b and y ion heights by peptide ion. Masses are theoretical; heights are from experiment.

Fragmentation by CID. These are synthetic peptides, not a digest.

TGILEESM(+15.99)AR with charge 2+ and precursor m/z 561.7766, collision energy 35
175.12,2 "y1"
246.16,8 "y2"
272.16,41 "b3"
385.24,19 "b4"
393.19,10 "y3"
426.20,10 "y7++"
480.22,34 "y4"
482.74,21 "y8++"
511.25,1 "y9++"
514.29,21 "b5"
609.27,64 "y5"
643.33,12 "b6"
730.36,4 "b7"
738.31,100 "y6"
851.39,98 "y7"
877.40,6 "b8"
948.43,5 "b9"
964.48,3 "y8"

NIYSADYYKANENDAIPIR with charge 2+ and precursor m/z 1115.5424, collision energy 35
385.26,61 "y3"
391.20,11 "b3"
478.23,2 "b4"
498.34,12 "y4"
569.38,100 "y5"
620.84,4 "y11++"
652.30,1 "b11++"
664.29,13 "b6"
684.40,14 "y6"
702.37,2 "y12++"
783.90,12 "y13++"
798.45,43 "y7"
827.36,16 "b7"
841.41,9 "y14++"
876.93,9 "y15++"
920.45,31 "y16++"
927.49,24 "y8"
990.42,20 "b8"
1001.98,99 "y17++"
1041.53,71 "y9"
1058.52,13 "y18++"
1118.52,3 "b9"
1189.55,31 "b10"
1240.66,89 "y11"
1303.60,10 "b11"
1403.73,74 "y12"
1432.64,18 "b12"
1546.68,5 "b13"
1566.79,72 "y13"
1661.71,52 "b14"
1681.82,29 "y14"
1732.74,8 "b15"
1752.86,14 "y15"
1839.89,17 "y16"
1845.83,54 "b16"

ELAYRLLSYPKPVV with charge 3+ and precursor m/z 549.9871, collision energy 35
243.13,3 "b2"
270.18,17 "y5++"
314.17,3 "b3"
351.71,11 "y6++"
395.23,9 "y7++"
430.26,9 "b7++"
442.30,3 "y4"
451.77,6 "y8++"
473.77,3 "b8++"
539.36,100 "y5"
586.36,20 "y10++"
667.88,20 "b11++"
702.42,17 "y6"
703.41,69 "y12++"
765.94,66 "b13++"
789.45,69 "y7"

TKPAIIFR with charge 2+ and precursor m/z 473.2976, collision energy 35
175.12,1 "y1"
230.15,24 "b2"
358.73,22 "y6++"
422.77,1 "y7++"
435.27,2 "y3"
548.36,2 "y4"
619.39,1 "y5"
716.45,100 "y6"

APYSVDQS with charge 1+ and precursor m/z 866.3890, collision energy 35
332.16,15 "b3"
349.14,6 "y3"
419.19,15 "b4"
448.20,2 "y4"
518.26,36 "b5"
535.24,14 "y5"
633.29,100 "b6"
698.30,14 "y6"
761.35,76 "b7"
795.35,15 "y7"

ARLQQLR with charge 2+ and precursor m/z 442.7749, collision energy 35
175.12,56 "y1"
228.15,21 "b2"
235.15,3 "b4++"
272.66,3 "y4++"
288.20,13 "y2"
299.18,9 "b5++"
329.21,4 "y5++"
341.23,13 "b3"
355.72,2 "b6++"
407.26,12 "y6++"
416.26,36 "y3"
469.29,26 "b4"
544.32,42 "y4"
597.35,52 "b5"
657.40,100 "y5"
710.43,82 "b6"

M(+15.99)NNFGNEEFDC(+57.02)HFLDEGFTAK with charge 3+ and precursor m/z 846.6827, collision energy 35
262.09,5 "b2"
376.13,6 "b3"
466.27,1 "y4"
523.29,17 "y5"
580.22,2 "b5"
582.79,2 "y10++"
652.33,12 "y6"
662.80,20 "y11++"
694.26,2 "b6"
720.32,15 "y12++"
756.27,5 "b12++"
767.36,8 "y7"
793.85,27 "y13++"
823.30,7 "b7"
829.80,18 "b13++"
858.37,10 "y14++"
880.44,8 "y8"
886.35,2 "b14++"
922.89,10 "y15++"
943.86,7 "b15++"
979.91,15 "y16++"
1008.43,100 "y17++"
1027.51,10 "y9"
1036.89,1 "b17++"
1081.96,67 "y18++"
1099.41,2 "b9"
1110.43,2 "b18++"
1138.98,33 "y19++"
1160.95,2 "b19++"
1164.57,3 "y10"
1196.00,4 "y20++"
1196.47,6 "b20++"
1214.44,4 "b10"
1324.60,3 "y11"

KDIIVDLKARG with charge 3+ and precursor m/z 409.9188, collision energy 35
216.14,2 "y4++"
272.68,100 "y5++"
303.18,17 "y3"
330.20,1 "y6++"
342.70,2 "b6++"
357.21,2 "b3"
379.73,5 "y7++"
431.27,8 "y4"
436.27,7 "y8++"
470.30,2 "b4"
492.81,9 "y9++"
544.36,2 "y5"
550.33,30 "y10++"
569.37,1 "b5"
576.86,3 "b10++"
659.38,3 "y6"
684.39,19 "b6"
758.45,2 "y7"

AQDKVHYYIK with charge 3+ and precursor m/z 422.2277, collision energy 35
130.60,5 "y2++"
147.11,8 "y1"
200.10,19 "b2"
260.20,3 "y2"
293.67,3 "y4++"
315.13,5 "b3"
340.18,11 "b6++"
362.19,12 "y5++"
475.78,27 "y7++"
503.24,12 "b8++"
533.29,100 "y8++"
542.29,12 "b5"
559.79,14 "b9++"
586.32,30 "y4"
597.32,8 "y9++"
679.35,3 "b6"
723.38,8 "y5"
822.45,6 "y6"

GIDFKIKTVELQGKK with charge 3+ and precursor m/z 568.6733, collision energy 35
171.11,4 "b2"
275.21,2 "y2"
286.14,13 "b3"
287.19,4 "y5++"
332.23,6 "y3"
351.71,2 "y6++"
401.74,9 "b7++"
433.21,8 "b4"
451.77,8 "y8++"
452.27,19 "b8++"
460.29,8 "y4"
501.80,13 "b9++"
515.82,11 "y9++"
561.30,6 "b5"
572.36,6 "y10++"
573.37,11 "y5"
622.87,8 "b11++"
636.41,17 "y11++"
674.39,55 "b6"
686.90,17 "b12++"
702.41,42 "y6"
709.94,74 "y12++"
715.41,11 "b13++"
767.45,74 "y13++"
779.45,100 "b14++"
801.48,19 "y7"
802.48,28 "b7"
824.00,4 "y14++"
902.53,15 "y8"
903.53,9 "b8"
1002.60,4 "b9"
1030.63,4 "y9"
1131.64,4 "b10"
1143.71,4 "y10"

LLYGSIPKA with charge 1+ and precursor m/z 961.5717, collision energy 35
315.20,100 "y3"
428.29,20 "y4"
447.26,18 "b4"
515.32,38 "y5"
534.29,52 "b5"
572.34,83 "y6"
647.38,100 "b6"
735.40,75 "y7"
744.43,5 "b7"
848.49,8 "y8"
872.52,15 "b8"

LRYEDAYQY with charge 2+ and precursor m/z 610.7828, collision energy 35
182.08,6 "y1"
270.19,3 "b2"
310.14,13 "y2"
433.26,2 "b3"
456.22,33 "b7++"
473.20,7 "y3"
520.25,100 "b8++"
544.24,2 "y4"
562.30,6 "b4"
659.27,1 "y5"
677.33,6 "b5"
748.36,25 "b6"
911.43,39 "b7"
951.37,3 "y7"
1039.48,38 "b8"

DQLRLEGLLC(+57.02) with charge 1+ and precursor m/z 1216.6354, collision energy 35
513.28,6 "b4"
626.36,4 "b5"
704.36,1 "y6"
755.40,32 "b6"
812.43,3 "b7"
860.47,3 "y7"
925.51,11 "b8"
973.55,6 "y8"
1038.59,37 "b9"
1101.61,100 "y9"

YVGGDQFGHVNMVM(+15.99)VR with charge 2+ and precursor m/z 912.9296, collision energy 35
421.22,14 "y3"
492.21,10 "b5"
520.29,10 "y4"
587.77,7 "b11++"
603.30,7 "y10++"
620.27,3 "b6"
651.33,14 "y5"
667.33,10 "y11++"
702.82,7 "b13++"
724.84,3 "y12++"
753.35,14 "y13++"
765.37,55 "y6"
767.34,17 "b7"
781.86,100 "y14++"
824.36,14 "b8"
825.87,3 "b15++"
831.40,10 "y15++"
864.44,38 "y7"
961.42,28 "b9"
1001.50,24 "y8"
1058.52,48 "y9"
1060.48,48 "b10"
1174.53,10 "b11"
1205.59,24 "y10"
1305.57,10 "b12"
1333.65,14 "y11"
1404.64,21 "b13"
1562.72,3 "y14"
1650.74,7 "b15"